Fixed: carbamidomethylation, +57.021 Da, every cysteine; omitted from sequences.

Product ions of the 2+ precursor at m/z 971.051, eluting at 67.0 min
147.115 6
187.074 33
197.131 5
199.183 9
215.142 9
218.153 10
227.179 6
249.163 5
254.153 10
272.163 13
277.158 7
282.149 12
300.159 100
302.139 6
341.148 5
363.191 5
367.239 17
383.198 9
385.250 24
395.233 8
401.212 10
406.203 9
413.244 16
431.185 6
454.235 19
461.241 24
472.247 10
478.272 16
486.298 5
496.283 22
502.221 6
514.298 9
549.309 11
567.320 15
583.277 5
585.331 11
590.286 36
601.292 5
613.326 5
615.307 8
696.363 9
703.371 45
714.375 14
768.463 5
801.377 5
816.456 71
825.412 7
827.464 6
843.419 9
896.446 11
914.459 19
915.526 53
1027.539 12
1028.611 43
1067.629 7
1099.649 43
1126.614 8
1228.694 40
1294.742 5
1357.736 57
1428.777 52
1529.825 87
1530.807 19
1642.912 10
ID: IYEIQNIVEHILLSEK, probability 90%
Formula: C89H145N21O27
Calculated mass: 1940.0619 Da
Matched intensity: 4%
From protein: Anaerobic ribonucleoside-triphosphate reductase (nrdD, A0AAW9K2U6)
Location: 82-97
Organism: Carnobacterium maltaromaticum
Ions assigned:
147.115 6 y1
187.074 33 ?
197.131 5 ?
199.183 9 ?
215.142 9 ?
218.153 10 ?
227.179 6 ?
249.163 5 a2
254.153 10 ?
272.163 13 ?
277.158 7 b2
282.149 12 ?
300.159 100 ?
302.139 6 ?
341.148 5 ?
363.191 5 y3
367.239 17 ?
383.198 9 ?
385.250 24 ?
395.233 8 ?
401.212 10 ?
406.203 9 b3
413.244 16 ?
431.185 6 ?
454.235 19 ?
461.241 24 ?
472.247 10 ?
478.272 16 ?
486.298 5 ?
496.283 22 ?
502.221 6 ?
514.298 9 ?
549.309 11 ?
567.320 15 ?
583.277 5 ?
585.331 11 ?
590.286 36 ?
601.292 5 ?
613.326 5 ?
615.307 8 ?
696.363 9 ?
703.371 45 ?
714.375 14 ?
768.463 5 ?
801.377 5 ?
816.456 71 ?
825.412 7 ?
827.464 6 ?
843.419 9 ?
896.446 11 ?
914.459 19 ?
915.526 53 ?
1027.539 12 ?
1028.611 43 ?
1067.629 7 y9
1099.649 43 ?
1126.614 8 ?
1228.694 40 ?
1294.742 5 y11
1357.736 57 ?
1428.777 52 ?
1529.825 87 ?
1530.807 19 ?
1642.912 10 ?
Probably mixed in: EGLITAEEALVLLENEAK (2+), giving b2 (187.074), y2 (218.153), b3 (300.159), b4 (413.244), y4 (461.241), b6 (585.331), y5 (590.286), y6 (703.371), b7 (714.375), y7 (816.456), b8 (843.419), b9 (914.459), y8 (915.526), b10 (1027.539), y9 (1028.611), y10 (1099.649), b11 (1126.614), y11 (1228.694), y12 (1357.736), y13 (1428.777), y14 (1529.825), y15 (1642.912)

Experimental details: Experimental condition: material: bacterial cells; medium: meat simulation medium; time: exponential growth phase. Protease for the digest: trypsin. Fragment spectra were generated by HCD and measured on Q Exactive HF-X.